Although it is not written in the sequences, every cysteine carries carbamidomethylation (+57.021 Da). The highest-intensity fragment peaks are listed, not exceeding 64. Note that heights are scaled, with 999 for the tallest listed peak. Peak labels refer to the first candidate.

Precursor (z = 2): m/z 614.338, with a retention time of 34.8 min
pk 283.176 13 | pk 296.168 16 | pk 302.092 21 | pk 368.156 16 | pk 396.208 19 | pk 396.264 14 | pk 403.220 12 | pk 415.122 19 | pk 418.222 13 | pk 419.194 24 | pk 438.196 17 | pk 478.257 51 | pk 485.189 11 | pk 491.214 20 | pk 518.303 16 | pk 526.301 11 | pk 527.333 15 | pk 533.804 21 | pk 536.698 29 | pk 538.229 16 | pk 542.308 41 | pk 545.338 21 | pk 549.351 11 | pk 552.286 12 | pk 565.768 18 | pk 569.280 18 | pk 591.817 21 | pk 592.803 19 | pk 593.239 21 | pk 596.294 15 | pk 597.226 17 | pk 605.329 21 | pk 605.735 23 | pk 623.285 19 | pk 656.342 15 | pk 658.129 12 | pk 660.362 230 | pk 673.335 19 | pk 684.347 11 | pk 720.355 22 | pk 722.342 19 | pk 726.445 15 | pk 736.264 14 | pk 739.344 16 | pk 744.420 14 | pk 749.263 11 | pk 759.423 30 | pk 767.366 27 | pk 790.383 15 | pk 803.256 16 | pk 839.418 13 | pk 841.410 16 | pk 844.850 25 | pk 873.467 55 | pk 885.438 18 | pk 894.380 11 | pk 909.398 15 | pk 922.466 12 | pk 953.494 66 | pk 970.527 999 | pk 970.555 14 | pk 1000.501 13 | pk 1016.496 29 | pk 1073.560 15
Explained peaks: y5 = 545.338, y6 = 660.362, y7 = 759.423, y8 = 873.467, y9 = 970.527, y10++ = 542.308, y5-H2O = 527.333, y9-NH3 = 953.494, y10-NH3++ = 533.804, p-H2O++ = 605.329
Likeliest peptide: SGLPNVDTLGVR, 0.99
Chemical formula: C52H90N16O18
Monoisotopic mass: 1226.6619 Da
Intensity explained: 62%
Cleavages seen: 6 of 11
Protein match: Carboxypeptidase G2 (CCNA_01677, A0A0H3C8N3)
Residues: 356-367
Protein's organism: Caulobacter vibrioides
Observed mass: 1226.661 Da
Stretches of unproven order: S1-G2, T8-R12

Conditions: Sample species: Caulobacter vibrioides NA1000. The protease here was trypsin. The spectra were recorded on timsTOF Pro.